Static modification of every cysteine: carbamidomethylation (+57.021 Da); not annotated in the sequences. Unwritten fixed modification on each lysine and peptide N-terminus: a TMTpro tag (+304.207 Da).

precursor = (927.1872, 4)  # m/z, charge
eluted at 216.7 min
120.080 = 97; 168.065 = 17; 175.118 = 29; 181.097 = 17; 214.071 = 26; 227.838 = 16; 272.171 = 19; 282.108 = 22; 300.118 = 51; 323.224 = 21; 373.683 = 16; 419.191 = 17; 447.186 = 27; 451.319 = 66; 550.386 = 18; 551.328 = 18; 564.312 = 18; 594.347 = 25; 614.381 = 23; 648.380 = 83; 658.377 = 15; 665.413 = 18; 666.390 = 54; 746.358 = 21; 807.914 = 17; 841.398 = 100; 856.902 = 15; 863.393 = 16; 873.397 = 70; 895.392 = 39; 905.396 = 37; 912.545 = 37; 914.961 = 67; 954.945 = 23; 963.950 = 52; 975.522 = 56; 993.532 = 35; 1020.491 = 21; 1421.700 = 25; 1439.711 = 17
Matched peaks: y1+ +R = 175.118, y2+ +P = 272.171, y6+ = 746.358, y6++ = 373.683, b5++ = 594.347, b6++ +Q = 658.377, b9++ +DS[Phospho]D = 856.902, b11++ +VD = 963.950, b12++ +I = 1020.491, y5-H3PO4+ = 551.328, y6-H3PO4+ = 648.380, y9-H3PO4+ = 975.522, y13-H3PO4+ = 1421.700, b9-H3PO4++ = 807.914, b11-H3PO4++ = 914.961, b11-H2O++ = 954.945, int. PSD-H2O = 282.108, int. PSD = 300.118, int. FPSD = 447.186, immonium F = 120.080
Proposed sequence: KTSFDQDS[Phospho]DVDIFPSDFPTEPPS[Phospho]LPR
Conf.: fairly high
PTMs: phosphorylation on S8 and phosphorylation on S23; Theoretical neutral mass: 3704.7186 Da; Precursor mass error: +0.3 ppm; Matched intensity: 51%; Source protein: DNA topoisomerase 2-beta (TOP2B, Q02880); Organism: Homo sapiens; Precursor neutral mass: 3704.720 Da

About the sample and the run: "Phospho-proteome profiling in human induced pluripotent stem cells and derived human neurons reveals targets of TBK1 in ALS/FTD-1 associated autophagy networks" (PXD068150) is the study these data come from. organism=Homo sapiens. The study identifies TBK1 phosphorylation targets linked to ALS/FTD by comparing isogenic induced pluripotent stem cell lines with different TBK1 genotypes, both as proliferating stem cells and as induced excitatory neurons. Samples were multiplexed with TMTpro 18-plex labels and analysed by phosphoproteomics normalised to protein abundance. Experimental condition: method: TMTpro 18-plex, Orbitrap HCD MS2. Proteins were subjected to digestion with trypsin. For these spectra the fragmentation method was HCD.